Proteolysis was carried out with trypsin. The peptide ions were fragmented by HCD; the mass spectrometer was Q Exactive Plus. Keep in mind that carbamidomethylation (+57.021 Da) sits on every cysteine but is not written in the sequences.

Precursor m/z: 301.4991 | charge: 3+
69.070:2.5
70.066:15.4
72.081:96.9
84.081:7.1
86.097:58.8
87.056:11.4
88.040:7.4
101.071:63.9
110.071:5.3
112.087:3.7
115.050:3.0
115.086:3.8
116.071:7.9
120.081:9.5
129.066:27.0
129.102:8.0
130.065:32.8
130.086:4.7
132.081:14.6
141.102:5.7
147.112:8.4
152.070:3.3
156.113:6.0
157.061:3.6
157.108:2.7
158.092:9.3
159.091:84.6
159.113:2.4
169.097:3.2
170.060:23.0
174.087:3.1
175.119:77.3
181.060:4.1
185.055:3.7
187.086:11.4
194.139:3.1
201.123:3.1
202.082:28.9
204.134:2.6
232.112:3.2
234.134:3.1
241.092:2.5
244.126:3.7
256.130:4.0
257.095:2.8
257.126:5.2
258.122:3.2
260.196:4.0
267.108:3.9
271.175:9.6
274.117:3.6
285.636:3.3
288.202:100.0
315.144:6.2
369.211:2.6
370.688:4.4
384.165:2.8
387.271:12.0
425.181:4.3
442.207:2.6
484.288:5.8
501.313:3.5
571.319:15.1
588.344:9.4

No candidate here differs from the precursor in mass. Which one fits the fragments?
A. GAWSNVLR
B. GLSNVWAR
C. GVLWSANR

A fits best. Matching the b and y ions to the spectrum gives 8 for A, 1 for B and 1 for C.

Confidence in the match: secure, 99%
Explained peaks:
72.08 → imm(V)
86.10 → imm(L/I)
87.06 → imm(N)
101.07 → a(2)
112.09 → imm(R-NH3)
129.07 → b(2)
157.11 → y(1)-H2O
158.09 → y(1)-NH3
159.09 → imm(W)
174.09 → int SN-CO
175.12 → y(1)
194.14 → y(3)²⁺
202.08 → int SN
258.12 → int AW
271.18 → y(2)-NH3
274.12 → int WS
288.20 → y(2)
315.14 → b(3)
384.17 → b(4)-H2O
387.27 → y(3)
484.29 → y(4)-NH3
501.31 → y(4)
571.32 → y(5)-NH3
588.34 → y(5)